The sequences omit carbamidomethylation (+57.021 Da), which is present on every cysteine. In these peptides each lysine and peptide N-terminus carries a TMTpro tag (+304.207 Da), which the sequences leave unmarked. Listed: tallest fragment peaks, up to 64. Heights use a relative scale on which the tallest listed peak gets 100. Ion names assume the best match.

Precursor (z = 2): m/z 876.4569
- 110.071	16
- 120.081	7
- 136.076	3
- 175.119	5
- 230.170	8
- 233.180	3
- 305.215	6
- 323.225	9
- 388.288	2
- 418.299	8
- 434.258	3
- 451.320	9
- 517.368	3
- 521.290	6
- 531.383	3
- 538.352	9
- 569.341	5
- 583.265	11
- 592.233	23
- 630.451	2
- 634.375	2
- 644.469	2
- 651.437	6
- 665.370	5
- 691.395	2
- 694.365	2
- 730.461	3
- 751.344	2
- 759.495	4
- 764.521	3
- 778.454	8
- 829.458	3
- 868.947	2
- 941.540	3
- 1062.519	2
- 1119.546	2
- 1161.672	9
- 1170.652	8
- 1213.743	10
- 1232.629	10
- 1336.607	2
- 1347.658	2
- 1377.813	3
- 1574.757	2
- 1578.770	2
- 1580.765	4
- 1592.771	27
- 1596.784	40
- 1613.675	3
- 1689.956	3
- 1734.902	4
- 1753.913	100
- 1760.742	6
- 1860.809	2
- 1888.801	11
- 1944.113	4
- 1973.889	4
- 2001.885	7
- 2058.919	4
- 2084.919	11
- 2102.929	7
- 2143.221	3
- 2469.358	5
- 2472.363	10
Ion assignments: [(175.12, "y1 +R"), (583.27, "y4 +FTC"), (521.29, "b2 +TD"), (634.38, "b3 +L"), (691.40, "b4 +G"), (941.54, "b6 +HI"), (110.07, "Imm-H"), (120.08, "Imm-F"), (305.22, "whole tag")]
Top hit: TDLGHILDFTCR
Reliability: 90%
Modified residues: only the fixed ones
Molecular formula: C70[13C]7H123N19[15N]2O23S
Monoisotopic mass: 1750.8997 Da
Precursor error: -0.3 ppm
Explained intensity: 12%
Observed mass: 1750.899 Da
Order taken from the database: T1-D2, H5-I6, L7-D8, F9-C11

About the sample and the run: Material from Rattus norvegicus was analysed. The digesting enzyme was trypsin. Mass spectrometer used: Q Exactive HF.